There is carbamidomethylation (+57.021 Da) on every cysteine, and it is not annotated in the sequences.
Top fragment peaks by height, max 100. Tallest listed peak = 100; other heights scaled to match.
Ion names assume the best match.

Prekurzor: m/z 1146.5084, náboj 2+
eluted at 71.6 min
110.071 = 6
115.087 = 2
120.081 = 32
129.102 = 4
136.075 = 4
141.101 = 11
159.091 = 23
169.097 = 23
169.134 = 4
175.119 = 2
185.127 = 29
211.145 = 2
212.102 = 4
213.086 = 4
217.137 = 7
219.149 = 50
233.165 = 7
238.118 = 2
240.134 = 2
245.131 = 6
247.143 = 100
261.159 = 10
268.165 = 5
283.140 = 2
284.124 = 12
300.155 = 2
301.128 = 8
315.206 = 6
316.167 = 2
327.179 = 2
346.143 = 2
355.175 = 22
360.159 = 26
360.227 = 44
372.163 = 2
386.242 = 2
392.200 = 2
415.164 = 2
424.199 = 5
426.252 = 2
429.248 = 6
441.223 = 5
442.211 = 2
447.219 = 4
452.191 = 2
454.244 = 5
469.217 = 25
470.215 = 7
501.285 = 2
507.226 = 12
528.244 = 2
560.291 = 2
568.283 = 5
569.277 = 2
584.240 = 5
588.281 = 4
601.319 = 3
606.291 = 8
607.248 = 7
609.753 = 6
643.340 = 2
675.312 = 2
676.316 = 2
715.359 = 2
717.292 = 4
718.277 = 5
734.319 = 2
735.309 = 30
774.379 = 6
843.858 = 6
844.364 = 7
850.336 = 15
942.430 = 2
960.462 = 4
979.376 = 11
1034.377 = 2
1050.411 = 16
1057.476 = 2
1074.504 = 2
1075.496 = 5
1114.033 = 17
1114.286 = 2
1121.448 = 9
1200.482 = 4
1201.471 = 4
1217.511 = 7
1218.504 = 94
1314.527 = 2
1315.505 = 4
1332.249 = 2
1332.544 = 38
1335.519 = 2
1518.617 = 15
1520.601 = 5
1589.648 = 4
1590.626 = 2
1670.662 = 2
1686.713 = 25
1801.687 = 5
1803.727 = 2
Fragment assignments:
- y1 +R(+10), 185.127
- y2 +D, 300.155
- y3 +F, 447.219
- y4 +C, 607.248
- y5 +Q, 735.309
- y6 +D, 850.336
- y7 +E, 979.376
- y8 +A, 1050.411
- y9 +A, 1121.448
- y10 +P, 1218.504
- y10(2+), 609.753
- y11 +N, 1332.544
- y12 +W, 1518.617
- y13 +A, 1589.648
- y14 +P, 1686.713
- y14(2+), 843.858
- b2 +VF, 247.143
- b3 +L, 360.227
- b5 +MD, 606.291
- b7 +PA, 774.379
- b8 +W, 960.462
- b9 +N, 1074.504
- y5-H2O, 717.292
- y5-NH3, 718.277
- y10-H2O, 1200.482
- y10-NH3, 1201.471
- y11-H2O, 1314.527
- y11-NH3, 1315.505
- b5-H2O, 588.281
- b9-NH3, 1057.476
- a2, 219.149
- int(PA-CO), 141.101
- int(PA), 169.097
- int(NP), 212.102
- int(DP), 213.086
- int(LM-CO), 217.137
- int(FL-CO), 233.165
- int(PAA), 240.134
- int(LM), 245.131
- int(FL), 261.159
- int(NPA), 283.140
- int(DPA), 284.124
- int(WN), 301.128
- int(PAW), 355.175
- int(LMD), 360.159
- int(AWN), 372.163
- int(FLM), 392.200
- int(MDPA), 415.164
- int(PAWN), 469.217
- int(FLMD), 507.226
- F immonium, 120.081
- W immonium, 159.091
- y14(2+) 13C, 844.364
Sequences that fit: {"VFLMDPAWNPAAEDQCFDR(+10)": 0.99}
Calculated monoisotopic mass: 2291.0015 Da
Intensity explained: 84%
Bond coverage: 16 of 18
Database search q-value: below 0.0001
Protein: Helicase-like transcription factor (HLTF, Q14527)
Residues: 927-945
Protein's organism: Homo sapiens

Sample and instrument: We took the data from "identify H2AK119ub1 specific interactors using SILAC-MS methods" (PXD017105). The sample is from Homo sapiens. Sample details: strain: HEK293T; material: nuclear extract pull-down; extract: mononucleosome pull-down, in-gel digest; bait: H2AK119ub1 mononucleosome and unmodified H2A mononucleosome mixed. Digestion protease: trypsin. Acquisition details: instrument Q Exactive, fragmentation HCD.